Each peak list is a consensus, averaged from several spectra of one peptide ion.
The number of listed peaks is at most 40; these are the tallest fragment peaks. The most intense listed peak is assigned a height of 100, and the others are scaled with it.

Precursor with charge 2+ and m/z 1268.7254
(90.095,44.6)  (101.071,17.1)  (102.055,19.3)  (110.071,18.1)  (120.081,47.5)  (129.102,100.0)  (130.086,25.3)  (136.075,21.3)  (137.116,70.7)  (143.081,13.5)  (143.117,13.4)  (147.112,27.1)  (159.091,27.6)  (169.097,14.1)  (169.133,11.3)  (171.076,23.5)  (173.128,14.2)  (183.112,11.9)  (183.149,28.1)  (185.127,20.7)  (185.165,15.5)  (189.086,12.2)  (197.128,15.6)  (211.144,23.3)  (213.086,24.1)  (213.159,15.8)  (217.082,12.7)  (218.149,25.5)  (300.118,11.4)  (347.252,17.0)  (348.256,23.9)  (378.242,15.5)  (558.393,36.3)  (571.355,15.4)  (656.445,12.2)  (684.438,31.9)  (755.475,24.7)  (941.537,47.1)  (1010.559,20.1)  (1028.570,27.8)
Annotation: [(147.112, "y1"), (218.149, "y2"), (571.355, "b5"), (684.438, "b6"), (755.475, "b7"), (941.537, "b9"), (1028.570, "b10"), (129.102, "y1-H2O"), (130.086, "y1-NH3"), (1010.559, "b10-H2O"), (656.445, "a6"), (102.055, "E immonium")]
Ranked matches: {"RVTITIAADSIETAVK[Label:13C(6)15N(2)]SELVNVAK": 0.90}
Mods: a heavy SILAC label on K16
Explained intensity: 38%
Cleavages seen: 7 of 23
Protein: Trigger factor (tig, P0A850)
Order not shown by the fragments: R1-T5, A8-D9, I11-V22

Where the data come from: Organism(s): Escherichia coli. MS/MS fragmentation: HCD.